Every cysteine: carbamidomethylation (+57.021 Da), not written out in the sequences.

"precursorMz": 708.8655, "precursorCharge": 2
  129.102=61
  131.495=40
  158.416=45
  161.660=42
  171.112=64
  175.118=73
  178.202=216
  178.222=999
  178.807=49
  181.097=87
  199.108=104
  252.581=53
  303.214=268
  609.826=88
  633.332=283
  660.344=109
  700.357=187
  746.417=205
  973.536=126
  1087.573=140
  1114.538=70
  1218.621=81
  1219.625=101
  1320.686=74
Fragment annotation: 175.118: y1 | 303.214: y2 | 633.332: y5 | 746.417: y6 | 973.536: y8 | 1087.573: y9 | 1218.621: y10 | 609.826: y10++ | 660.344: y11++ | 199.108: b2 | 1114.538: b10 | 181.097: b2-H2O | 171.112: a2 | 700.357: p-NH3++ | 1219.625: y10 M+1
First choice: PTMNNLISQDKR
Certainty: very high, 99%
Explained intensity: 56% | Backbone bonds with an ion: 8 of 11 | From protein: E3 ubiquitin-protein ligase RNF213 (RNF213, Q63HN8) | Taxon: Homo sapiens

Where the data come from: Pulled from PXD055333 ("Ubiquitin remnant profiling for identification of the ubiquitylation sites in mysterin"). Sample species: Homo sapiens. Sample details: strain: HEK293T; material: cells; genotype: mysterin wild type overexpression; extract: K-ε-GG ubiquitin remnant peptide enrichment. Digestion was done with trypsin. The spectra come from Orbitrap Fusion Lumos, and fragmentation was by HCD.